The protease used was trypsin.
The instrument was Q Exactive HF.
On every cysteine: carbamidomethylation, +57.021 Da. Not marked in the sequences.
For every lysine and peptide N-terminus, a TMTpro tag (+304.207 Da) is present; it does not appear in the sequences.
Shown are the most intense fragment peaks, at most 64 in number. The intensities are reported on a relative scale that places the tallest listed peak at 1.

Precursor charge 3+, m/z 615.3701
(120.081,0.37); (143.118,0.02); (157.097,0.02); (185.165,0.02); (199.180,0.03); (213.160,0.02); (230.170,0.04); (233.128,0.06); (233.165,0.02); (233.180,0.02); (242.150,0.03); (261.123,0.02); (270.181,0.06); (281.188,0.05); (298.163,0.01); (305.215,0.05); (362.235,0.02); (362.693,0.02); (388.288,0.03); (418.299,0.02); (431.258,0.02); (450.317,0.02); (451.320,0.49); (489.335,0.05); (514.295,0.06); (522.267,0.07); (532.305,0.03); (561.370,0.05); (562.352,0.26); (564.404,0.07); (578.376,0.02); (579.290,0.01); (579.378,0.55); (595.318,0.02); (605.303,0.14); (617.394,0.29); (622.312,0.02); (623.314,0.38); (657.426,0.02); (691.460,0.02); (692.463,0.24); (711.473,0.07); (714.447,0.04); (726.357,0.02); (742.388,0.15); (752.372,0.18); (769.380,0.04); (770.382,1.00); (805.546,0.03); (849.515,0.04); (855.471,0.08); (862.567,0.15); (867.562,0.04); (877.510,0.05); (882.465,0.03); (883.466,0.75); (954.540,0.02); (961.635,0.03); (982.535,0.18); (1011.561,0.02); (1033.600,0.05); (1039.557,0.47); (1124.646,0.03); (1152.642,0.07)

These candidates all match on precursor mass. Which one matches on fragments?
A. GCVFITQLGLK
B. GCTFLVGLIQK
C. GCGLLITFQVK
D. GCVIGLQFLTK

Result: B, GCTFLVGLIQK. Matching b and y ions: 6 for A, 14 for B, 4 for C and 3 for D.

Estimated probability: 99%
Peak identities: 120.081 F immonium | 157.097 int VG | 185.165 int LV-CO | 213.160 int LV | 242.150 int IQ | 270.181 int LVG | 305.215 cleaved tag | 362.235 b1+ | 451.320 y1+ | 522.267 b2+ | 561.370 y2-H2O+ | 562.352 y2-NH3+ | 579.378 y2+ | 595.318 a3+ | 605.303 b3-H2O+ | 623.314 b3+ | 692.463 y3+ | 742.388 a4+ | 752.372 b4-H2O+ | 770.382 b4+ | 805.546 y4+ | 855.471 a5+ | 862.567 y5+ | 883.466 b5+ | 954.540 a6+ | 961.635 y6+ | 982.535 b6+ | 1011.561 a7+ | 1039.557 b7+ | 1124.646 a8+ | 1152.642 b8+